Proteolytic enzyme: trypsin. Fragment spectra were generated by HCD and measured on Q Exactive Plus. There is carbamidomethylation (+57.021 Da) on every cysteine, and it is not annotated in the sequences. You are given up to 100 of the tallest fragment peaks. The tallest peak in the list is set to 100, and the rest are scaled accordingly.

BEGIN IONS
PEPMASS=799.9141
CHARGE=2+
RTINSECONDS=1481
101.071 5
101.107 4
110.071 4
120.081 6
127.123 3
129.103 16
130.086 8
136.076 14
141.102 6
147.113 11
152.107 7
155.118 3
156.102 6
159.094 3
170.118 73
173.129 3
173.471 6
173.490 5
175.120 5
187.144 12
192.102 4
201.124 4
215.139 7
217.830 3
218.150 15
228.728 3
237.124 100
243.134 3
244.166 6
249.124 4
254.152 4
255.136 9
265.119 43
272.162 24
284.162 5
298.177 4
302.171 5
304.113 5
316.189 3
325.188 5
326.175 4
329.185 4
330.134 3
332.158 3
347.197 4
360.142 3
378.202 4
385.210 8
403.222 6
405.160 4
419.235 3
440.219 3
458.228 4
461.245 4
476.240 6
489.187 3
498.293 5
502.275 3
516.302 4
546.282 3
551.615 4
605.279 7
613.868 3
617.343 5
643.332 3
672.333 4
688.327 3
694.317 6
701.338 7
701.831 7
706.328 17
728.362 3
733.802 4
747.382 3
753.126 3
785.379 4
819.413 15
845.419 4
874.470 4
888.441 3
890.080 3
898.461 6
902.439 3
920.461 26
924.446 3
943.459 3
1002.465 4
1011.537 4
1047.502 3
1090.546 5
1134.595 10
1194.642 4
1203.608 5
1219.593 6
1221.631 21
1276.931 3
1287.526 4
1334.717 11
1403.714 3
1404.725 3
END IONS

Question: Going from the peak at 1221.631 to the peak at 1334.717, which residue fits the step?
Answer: Peak-to-peak difference 113.086; matches leucine or isoleucine (L/I), residue mass 113.084.

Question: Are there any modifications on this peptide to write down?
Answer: Yes, as follows: hydroxyisobutyrylation on K5.

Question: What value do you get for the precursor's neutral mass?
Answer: Mass (neutral) 1597.814 Da, computed as (m/z − 1.00728) × 2.

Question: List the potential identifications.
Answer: TYLSK[hydroxyisobutyryl]TLTEEEAK - 90%

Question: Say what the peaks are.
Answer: y_1 147.113, y_2 218.150, y_3 347.197, y_4 476.240, y_5 605.279, y_6 706.328, y_7 819.413, y_8 920.461, y_9 1134.595, y_10 1221.631, y_11 1334.717, b_2 265.119, b_3 378.202, y_1-H2O 129.103, y_1-NH3 130.086, y_2-NH3 201.124, y_3-H2O 329.185, y_4-H2O 458.228, y_6-H2O 688.327, y_8-H2O 902.439, y_10-H2O 1203.608, a_2 237.124, int. TL-CO 187.144, int. TL 215.139, int. SK[hydroxyisobutyryl]-H2O 284.162, int. K[hydroxyisobutyryl]T-H2O 298.177, int. SK[hydroxyisobutyryl] 302.171, int. K[hydroxyisobutyryl]T 316.189, int. EEA 330.134, int. TEE 360.142, int. SK[hydroxyisobutyryl]T-H2O 385.210, int. SK[hydroxyisobutyryl]T 403.222, int. TEEE 489.187, int. LSK[hydroxyisobutyryl]T 516.302, Imm-K 101.107, Imm-Y 136.076